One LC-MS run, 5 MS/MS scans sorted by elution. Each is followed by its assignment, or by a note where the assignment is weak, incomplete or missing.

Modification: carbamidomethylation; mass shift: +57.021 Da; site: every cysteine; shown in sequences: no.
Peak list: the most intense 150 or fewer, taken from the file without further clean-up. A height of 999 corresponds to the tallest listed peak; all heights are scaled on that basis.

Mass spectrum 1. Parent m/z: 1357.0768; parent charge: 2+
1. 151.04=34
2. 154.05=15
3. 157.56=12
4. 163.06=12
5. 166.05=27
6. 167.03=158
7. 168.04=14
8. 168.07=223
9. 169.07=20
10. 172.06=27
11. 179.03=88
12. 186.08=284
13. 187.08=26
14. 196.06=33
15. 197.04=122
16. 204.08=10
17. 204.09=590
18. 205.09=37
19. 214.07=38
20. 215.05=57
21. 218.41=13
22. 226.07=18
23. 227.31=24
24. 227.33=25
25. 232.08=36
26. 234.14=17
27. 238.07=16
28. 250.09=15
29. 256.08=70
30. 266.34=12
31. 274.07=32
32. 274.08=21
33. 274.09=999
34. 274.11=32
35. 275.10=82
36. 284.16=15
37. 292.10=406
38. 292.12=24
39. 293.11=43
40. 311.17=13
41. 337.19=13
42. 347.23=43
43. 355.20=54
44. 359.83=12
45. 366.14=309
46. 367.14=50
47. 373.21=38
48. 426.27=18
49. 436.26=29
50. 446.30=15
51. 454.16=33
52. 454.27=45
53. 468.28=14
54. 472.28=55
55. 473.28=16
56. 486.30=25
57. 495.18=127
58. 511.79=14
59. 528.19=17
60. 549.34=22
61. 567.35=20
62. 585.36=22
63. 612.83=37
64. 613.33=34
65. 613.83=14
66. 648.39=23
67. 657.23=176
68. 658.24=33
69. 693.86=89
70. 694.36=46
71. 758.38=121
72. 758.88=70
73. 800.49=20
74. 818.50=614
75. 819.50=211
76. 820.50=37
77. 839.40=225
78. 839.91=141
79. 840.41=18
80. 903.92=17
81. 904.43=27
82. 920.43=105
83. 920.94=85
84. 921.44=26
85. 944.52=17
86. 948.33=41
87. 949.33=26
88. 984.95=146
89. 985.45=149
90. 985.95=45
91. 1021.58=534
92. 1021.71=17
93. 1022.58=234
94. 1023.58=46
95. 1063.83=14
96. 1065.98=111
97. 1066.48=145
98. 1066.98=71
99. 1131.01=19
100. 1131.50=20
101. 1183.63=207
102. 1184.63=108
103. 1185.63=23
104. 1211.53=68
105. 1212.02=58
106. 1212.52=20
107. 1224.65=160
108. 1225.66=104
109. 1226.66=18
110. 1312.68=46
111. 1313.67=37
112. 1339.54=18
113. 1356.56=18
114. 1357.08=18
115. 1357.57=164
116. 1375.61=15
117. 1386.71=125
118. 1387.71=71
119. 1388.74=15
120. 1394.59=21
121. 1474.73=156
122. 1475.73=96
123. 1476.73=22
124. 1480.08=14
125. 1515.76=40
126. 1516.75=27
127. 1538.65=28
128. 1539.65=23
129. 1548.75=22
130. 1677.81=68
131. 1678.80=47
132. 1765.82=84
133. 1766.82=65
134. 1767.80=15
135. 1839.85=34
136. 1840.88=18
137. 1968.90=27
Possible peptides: {"VATTVISK and O-linked sugar of composition HexNAc2Hex2NeuAc4 (+1894.646 Da), position not fixed by the fragments": "90%"}
Neutral mass: 2712.139 Da
Fragment ions: 168.07 is ox HexNAc-2H2O; 169.07 is ox HexNAc-2H2O 13C; 186.08 is ox HexNAc-H2O; 187.08 is ox HexNAc-H2O 13C; 204.09 is ox HexNAc; 205.09 is ox HexNAc 13C; 234.14 is y2; 274.09 is ox NeuAc-H2O; 275.10 is ox NeuAc-H2O 13C; 292.10 is ox NeuAc; 293.11 is ox NeuAc 13C; 347.23 is y3; 355.20 is b4-H2O; 366.14 is ox HexHexNAc; 367.14 is ox HexHexNAc 13C; 373.21 is b4; 446.30 is y4; 454.27 is b5-H2O; 472.28 is b5; 473.28 is b5 13C; 528.19 is ox Hex2HexNAc; 567.35 is b6-H2O; 585.36 is b6; 648.39 is y6; 657.23 is ox HexHexNAcNeuAc; 658.24 is ox HexHexNAcNeuAc 13C; 818.50 is Y0; 819.50 is Y0 13C; 820.50 is Y0 13C2; 1021.58 is Y1; 1022.58 is Y1 13C; 1023.58 is Y1 13C2; 1357.08 is precursor²⁺

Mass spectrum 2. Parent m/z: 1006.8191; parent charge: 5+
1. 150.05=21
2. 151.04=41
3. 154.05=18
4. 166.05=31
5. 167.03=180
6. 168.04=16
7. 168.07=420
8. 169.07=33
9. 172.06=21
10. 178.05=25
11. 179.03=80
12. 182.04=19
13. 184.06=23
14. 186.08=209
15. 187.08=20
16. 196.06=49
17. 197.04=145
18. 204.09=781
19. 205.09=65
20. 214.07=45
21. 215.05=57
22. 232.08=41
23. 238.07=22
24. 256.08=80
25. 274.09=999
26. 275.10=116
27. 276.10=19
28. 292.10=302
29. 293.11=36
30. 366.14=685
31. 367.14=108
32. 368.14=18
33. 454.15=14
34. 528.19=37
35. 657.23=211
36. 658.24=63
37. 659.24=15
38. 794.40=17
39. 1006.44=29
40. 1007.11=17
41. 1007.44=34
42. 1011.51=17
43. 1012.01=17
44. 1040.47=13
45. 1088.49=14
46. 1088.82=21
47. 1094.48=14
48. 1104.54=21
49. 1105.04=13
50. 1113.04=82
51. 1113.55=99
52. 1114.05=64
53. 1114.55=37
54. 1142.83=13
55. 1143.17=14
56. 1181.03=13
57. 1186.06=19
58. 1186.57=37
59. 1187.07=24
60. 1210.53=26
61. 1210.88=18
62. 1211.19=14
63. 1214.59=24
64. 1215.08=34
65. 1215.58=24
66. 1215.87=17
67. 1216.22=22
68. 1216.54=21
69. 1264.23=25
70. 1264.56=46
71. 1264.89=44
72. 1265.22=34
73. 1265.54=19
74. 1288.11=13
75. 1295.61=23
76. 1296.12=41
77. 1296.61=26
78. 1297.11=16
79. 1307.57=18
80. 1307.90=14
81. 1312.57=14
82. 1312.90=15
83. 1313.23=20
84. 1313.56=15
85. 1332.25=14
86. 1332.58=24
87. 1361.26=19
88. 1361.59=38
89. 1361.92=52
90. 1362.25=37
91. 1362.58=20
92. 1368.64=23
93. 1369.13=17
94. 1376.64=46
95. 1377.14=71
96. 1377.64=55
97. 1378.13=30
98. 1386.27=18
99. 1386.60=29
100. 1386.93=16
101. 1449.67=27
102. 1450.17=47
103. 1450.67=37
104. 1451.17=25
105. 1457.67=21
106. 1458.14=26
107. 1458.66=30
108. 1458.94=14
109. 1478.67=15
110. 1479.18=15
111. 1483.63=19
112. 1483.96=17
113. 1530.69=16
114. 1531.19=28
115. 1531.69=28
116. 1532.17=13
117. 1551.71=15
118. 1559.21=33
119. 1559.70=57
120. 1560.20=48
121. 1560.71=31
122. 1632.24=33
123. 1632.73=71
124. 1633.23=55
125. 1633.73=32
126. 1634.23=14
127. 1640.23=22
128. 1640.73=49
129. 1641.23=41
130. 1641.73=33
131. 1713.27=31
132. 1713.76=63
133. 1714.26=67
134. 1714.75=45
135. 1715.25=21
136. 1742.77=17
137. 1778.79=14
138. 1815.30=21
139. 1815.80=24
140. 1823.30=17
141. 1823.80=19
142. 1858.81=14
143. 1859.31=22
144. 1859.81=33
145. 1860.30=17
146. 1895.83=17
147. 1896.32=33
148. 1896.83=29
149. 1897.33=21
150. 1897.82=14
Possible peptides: no peptide assigned
Neutral mass: 5029.059 Da

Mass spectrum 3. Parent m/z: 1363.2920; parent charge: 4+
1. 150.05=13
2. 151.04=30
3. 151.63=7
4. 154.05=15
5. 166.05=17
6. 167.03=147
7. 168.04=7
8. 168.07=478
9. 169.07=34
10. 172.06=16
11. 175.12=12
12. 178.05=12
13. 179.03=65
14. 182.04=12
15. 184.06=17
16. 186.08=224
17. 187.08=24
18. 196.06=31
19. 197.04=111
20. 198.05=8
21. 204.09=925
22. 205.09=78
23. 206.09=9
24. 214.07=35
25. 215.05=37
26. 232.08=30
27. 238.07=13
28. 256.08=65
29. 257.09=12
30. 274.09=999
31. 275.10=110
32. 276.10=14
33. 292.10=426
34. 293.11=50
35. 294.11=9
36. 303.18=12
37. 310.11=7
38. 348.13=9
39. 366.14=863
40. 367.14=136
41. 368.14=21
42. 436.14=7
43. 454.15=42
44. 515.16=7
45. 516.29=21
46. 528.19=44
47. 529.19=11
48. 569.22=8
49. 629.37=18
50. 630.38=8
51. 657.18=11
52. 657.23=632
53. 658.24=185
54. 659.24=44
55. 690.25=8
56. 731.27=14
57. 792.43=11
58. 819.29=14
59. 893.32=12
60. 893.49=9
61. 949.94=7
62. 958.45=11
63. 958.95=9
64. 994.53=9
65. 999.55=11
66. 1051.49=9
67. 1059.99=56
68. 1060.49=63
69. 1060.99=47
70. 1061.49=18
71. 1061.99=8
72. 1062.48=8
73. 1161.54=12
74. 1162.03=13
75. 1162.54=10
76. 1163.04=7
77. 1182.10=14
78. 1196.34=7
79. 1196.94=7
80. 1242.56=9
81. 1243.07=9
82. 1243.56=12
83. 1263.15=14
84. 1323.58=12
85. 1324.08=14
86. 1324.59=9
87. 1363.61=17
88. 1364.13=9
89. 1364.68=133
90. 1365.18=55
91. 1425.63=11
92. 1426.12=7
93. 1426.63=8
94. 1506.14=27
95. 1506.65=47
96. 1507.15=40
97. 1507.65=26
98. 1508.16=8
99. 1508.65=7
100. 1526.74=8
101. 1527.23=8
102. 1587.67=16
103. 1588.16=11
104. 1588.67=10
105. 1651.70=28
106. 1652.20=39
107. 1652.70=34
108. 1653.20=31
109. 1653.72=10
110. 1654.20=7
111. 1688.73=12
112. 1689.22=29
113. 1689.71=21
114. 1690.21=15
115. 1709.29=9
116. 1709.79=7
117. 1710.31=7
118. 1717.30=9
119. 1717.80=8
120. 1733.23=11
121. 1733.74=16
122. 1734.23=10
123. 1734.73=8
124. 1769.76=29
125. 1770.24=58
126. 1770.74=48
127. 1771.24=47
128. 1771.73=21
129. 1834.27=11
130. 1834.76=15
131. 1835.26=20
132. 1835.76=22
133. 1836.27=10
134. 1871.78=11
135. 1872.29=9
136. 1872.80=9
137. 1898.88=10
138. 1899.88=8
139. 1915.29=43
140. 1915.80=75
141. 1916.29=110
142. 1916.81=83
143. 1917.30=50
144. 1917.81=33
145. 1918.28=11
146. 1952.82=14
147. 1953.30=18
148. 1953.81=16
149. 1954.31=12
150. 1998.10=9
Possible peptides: {"QDQCIYNTTYLNVQR plus an N-glycan near 3534 Da; its composition is open": "90%"}
Neutral mass: 5449.139 Da
Fragment ions: 168.07 is ox HexNAc-2H2O; 169.07 is ox HexNAc-2H2O 13C; 175.12 is y1; 186.08 is ox HexNAc-H2O; 187.08 is ox HexNAc-H2O 13C; 204.09 is ox HexNAc; 205.09 is ox HexNAc 13C; 206.09 is ox HexNAc 13C2; 274.09 is ox NeuAc-H2O; 275.10 is ox NeuAc-H2O 13C; 276.10 is ox NeuAc-H2O 13C2; 292.10 is ox NeuAc; 293.11 is ox NeuAc 13C; 294.11 is ox NeuAc 13C2; 303.18 is y2; 366.14 is ox HexHexNAc; 367.14 is ox HexHexNAc 13C; 368.14 is ox HexHexNAc 13C2; 516.29 is y4; 528.19 is ox Hex2HexNAc; 529.19 is ox Hex2HexNAc 13C; 629.37 is y5; 630.38 is y5 13C; 657.23 is ox HexHexNAcNeuAc; 658.24 is ox HexHexNAcNeuAc 13C; 659.24 is ox HexHexNAcNeuAc 13C2; 792.43 is y6; 958.45 is Y0²⁺; 958.95 is Y0²⁺ 13C; 1059.99 is Y1²⁺; 1060.49 is Y1²⁺ 13C; 1060.99 is Y1²⁺ 13C2; 1061.49 is Y1²⁺ 13C3; 1161.54 is Y2²⁺; 1323.58 is Y4²⁺; 1324.08 is Y4²⁺ 13C; 1324.59 is Y4²⁺ 13C2

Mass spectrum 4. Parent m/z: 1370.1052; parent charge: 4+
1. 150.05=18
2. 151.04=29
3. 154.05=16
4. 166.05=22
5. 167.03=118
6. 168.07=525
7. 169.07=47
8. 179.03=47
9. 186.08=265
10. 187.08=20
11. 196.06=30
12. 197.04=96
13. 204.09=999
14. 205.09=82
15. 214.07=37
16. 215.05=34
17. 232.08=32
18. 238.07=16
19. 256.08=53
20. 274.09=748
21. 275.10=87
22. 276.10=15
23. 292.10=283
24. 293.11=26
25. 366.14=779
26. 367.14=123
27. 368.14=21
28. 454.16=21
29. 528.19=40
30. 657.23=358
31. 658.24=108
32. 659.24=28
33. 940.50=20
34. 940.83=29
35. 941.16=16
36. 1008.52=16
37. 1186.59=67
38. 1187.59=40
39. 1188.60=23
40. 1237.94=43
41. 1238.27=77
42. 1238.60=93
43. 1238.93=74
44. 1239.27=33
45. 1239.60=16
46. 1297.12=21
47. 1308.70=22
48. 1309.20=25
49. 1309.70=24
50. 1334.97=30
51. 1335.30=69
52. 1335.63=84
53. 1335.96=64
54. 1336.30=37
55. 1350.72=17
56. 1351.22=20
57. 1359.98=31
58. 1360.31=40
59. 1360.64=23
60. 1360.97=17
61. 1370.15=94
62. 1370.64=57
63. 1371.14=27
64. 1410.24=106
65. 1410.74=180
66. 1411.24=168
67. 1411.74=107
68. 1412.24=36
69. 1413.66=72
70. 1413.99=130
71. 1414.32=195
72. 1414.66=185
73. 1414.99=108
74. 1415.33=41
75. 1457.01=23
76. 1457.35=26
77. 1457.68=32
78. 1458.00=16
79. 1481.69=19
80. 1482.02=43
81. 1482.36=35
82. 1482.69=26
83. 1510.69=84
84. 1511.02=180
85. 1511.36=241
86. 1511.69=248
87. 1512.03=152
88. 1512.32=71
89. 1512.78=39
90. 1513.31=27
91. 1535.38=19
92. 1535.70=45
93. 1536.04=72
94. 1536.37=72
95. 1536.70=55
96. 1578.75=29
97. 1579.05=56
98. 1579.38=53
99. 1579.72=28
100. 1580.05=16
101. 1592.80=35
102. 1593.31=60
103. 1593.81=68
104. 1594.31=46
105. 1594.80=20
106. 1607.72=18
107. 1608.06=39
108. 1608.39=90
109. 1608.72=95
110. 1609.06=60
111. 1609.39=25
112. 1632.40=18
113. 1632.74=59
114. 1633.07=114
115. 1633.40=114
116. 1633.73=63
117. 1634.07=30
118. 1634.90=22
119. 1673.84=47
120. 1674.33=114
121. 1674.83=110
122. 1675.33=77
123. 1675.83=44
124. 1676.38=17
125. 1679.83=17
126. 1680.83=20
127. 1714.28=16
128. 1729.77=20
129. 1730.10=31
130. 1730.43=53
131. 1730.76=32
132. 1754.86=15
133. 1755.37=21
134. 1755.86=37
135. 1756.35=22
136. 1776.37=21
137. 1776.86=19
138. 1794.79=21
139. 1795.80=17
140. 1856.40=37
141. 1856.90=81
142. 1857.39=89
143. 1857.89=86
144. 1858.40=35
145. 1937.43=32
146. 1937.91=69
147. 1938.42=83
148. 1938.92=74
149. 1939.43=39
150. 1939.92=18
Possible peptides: no reliable match
Neutral mass: 5476.392 Da

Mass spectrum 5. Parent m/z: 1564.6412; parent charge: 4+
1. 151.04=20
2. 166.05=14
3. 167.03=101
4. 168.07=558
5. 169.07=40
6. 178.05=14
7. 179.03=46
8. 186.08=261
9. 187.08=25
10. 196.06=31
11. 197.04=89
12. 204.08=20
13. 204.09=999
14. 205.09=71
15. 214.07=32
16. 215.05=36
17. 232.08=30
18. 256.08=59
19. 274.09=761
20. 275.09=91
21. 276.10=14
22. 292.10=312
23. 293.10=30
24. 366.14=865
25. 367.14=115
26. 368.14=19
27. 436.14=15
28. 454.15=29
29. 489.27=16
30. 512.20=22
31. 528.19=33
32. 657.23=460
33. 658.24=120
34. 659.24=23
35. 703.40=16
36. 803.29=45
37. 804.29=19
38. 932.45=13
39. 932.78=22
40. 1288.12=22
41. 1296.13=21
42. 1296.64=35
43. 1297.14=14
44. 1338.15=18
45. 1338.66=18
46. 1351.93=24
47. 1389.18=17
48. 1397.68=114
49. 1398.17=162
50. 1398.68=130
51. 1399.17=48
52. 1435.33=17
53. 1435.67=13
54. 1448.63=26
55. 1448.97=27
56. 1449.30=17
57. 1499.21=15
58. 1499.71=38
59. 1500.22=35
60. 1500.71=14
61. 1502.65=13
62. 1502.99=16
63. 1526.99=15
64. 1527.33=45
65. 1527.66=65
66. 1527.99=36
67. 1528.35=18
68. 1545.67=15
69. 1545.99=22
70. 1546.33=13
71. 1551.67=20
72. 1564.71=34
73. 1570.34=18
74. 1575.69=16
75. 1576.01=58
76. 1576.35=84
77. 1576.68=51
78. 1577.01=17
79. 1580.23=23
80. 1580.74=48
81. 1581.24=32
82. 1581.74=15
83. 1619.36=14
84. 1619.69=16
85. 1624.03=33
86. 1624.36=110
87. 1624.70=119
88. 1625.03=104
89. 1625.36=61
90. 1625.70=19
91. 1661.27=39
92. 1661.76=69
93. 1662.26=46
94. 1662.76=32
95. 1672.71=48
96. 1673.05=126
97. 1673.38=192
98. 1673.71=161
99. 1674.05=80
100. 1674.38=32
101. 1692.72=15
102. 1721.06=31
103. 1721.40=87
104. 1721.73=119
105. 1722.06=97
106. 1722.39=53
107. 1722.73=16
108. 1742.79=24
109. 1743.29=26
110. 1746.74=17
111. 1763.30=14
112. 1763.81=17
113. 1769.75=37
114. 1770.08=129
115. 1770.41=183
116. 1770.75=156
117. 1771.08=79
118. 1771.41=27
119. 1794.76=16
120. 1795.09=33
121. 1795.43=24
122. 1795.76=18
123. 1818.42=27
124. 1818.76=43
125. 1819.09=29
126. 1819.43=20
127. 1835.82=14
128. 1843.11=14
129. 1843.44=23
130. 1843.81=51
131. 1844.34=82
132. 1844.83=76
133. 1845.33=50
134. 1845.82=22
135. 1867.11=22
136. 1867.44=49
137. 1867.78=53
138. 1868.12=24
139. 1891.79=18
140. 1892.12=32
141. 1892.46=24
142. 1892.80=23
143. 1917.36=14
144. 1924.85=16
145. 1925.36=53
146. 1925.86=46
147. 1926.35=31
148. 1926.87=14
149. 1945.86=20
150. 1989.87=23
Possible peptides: no peptide assigned
Neutral mass: 6254.536 Da

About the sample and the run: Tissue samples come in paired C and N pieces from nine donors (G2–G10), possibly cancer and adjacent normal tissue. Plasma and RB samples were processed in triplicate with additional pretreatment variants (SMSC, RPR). The proteins underwent trypsin digestion. Tandem mass spectra were obtained by HCD.